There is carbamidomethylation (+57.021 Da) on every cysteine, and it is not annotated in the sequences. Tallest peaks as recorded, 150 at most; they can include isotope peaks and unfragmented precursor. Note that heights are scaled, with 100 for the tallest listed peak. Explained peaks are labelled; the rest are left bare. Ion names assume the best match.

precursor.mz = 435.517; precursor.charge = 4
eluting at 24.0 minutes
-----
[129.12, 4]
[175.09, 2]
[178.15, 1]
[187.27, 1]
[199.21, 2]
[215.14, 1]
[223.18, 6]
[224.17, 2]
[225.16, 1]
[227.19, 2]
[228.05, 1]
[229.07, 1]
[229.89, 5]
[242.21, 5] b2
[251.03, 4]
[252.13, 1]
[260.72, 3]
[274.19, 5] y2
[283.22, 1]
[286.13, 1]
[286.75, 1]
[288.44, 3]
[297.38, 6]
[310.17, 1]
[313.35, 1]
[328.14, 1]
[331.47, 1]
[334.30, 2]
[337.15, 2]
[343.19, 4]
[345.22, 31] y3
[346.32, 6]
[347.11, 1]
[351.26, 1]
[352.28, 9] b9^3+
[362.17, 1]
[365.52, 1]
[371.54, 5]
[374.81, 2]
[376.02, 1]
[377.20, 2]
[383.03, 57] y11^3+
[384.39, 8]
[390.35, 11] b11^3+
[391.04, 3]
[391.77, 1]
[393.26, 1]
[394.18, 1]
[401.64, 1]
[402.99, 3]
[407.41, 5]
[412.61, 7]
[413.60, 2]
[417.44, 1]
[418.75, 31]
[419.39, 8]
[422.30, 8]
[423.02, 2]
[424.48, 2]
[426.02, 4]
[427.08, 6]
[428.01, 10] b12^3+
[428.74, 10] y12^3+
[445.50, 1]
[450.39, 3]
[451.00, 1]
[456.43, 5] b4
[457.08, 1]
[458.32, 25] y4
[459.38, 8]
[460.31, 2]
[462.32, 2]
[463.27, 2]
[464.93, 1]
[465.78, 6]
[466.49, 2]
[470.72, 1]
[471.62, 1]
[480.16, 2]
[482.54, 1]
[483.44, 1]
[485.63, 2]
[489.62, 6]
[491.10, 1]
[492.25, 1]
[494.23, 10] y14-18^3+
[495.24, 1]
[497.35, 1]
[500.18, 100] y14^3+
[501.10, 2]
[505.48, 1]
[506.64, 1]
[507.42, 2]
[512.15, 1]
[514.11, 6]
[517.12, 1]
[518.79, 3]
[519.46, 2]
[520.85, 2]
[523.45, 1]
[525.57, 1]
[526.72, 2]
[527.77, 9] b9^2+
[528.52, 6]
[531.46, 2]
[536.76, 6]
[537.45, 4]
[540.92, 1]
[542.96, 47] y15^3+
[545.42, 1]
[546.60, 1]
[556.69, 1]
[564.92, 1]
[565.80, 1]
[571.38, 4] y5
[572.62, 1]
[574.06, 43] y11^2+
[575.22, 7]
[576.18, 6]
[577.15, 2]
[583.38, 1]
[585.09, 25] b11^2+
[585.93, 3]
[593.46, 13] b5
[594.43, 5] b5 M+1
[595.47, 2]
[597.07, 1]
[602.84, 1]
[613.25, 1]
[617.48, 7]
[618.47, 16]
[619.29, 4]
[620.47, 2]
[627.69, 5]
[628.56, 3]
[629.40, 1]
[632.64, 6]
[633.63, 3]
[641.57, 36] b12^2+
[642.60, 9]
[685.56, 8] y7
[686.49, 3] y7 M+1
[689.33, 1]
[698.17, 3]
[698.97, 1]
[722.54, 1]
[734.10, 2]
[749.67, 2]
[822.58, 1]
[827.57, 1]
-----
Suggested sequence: LKTLHPNIHGGLLAVR
Assignment confidence: confident
PTMs: none; Molecular formula: C79H135N25O19; Explained intensity: 57%; Cleavages seen: 9 of 15; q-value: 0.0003; Protein: Bifunctional purine biosynthesis protein PurH (purH, P12048); Protein positions: 64-79; Species: Bacillus subtilis; Neutral mass: 1738.039 Da; Residues the ladder does not order: T3-L4, P6-H9, V15-R16

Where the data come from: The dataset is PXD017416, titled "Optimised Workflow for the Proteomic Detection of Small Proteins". Sample source (organism): Bacillus subtilis subsp. subtilis str. 168. Sample conditions: strain: 168 trp+; material: cells (intracellular proteins); extract: Arg-C digest; method: LTQ Orbitrap Elite, CID. Which fragmentation method? CID. Fragments were measured at unit resolution, so match them within 0.5 m/z.